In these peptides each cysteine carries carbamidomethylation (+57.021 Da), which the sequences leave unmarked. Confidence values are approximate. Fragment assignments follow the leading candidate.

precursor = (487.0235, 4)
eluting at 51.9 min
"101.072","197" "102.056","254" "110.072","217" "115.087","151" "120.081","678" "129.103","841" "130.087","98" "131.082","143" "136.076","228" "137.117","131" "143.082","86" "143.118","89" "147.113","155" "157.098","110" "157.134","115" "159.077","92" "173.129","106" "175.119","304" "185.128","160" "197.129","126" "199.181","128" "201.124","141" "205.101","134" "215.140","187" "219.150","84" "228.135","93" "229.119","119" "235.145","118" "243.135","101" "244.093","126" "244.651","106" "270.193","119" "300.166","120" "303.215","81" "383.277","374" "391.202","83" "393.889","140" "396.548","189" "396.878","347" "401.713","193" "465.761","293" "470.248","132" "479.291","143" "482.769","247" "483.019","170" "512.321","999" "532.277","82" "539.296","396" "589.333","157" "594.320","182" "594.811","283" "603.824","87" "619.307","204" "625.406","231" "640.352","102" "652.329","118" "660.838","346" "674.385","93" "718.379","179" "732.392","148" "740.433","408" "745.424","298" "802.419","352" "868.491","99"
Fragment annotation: 175.119 [y(1)+ +R], 303.215 [y(2)+ +K], 244.651 [y(4)++ +GQ], 802.419 [y(7)+ +GQ(+0.98)Q], 401.713 [y(7)++], 465.761 [y(8)++ +K], 539.296 [y(9)++ +F], 660.838 [y(11)++ +DQ], 270.193 [b(2)+ +RI], 383.277 [b(3)+ +L], 512.321 [b(4)+ +E], 625.406 [b(5)+ +L], 740.433 [b(6)+ +D], 868.491 [b(7)+ +Q], 300.166 [y(5)-NH3++], 594.811 [y(10)-NH3++], 652.329 [y(11)-NH3++], 482.769 [parent-NH3++++], 201.124 [int(LD-CO)], 215.140 [int(LE-CO)], 229.119 [int(LD)], 243.135 [int(LE)], 244.093 [int(DQ)], 101.072 [imm Q], 102.056 [imm E], 120.081 [imm F], 483.019 [parent-NH3++++ isotope]
Best hit: RILELDQFKGQ(+0.98)QGQKR
Match confidence: low
Runners-up: RILELDQFKGQQ(+0.98)GQKR, low; RILELDQFKGQQGQ(+0.98)KR, very low
The fragments leave the site open.
Source protein: X-ray repair cross-complementing protein 6 (XRCC6, P12956)
Location: 115-130
Neutral mass: 1944.065 Da

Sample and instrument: Source species: Homo sapiens. Sample details: strain: SH-SY5Y; material: cells; genotype: tetracycline-inducible TrkA expression, induced; treatment: NGF, unstimulated control (SILAC mix); method: Q Exactive, triple SILAC labelling; extract: TrkA interactome pull-down; silac time points: 0, 5, 10 min. The digestion used trypsin. Ions fragmented via HCD.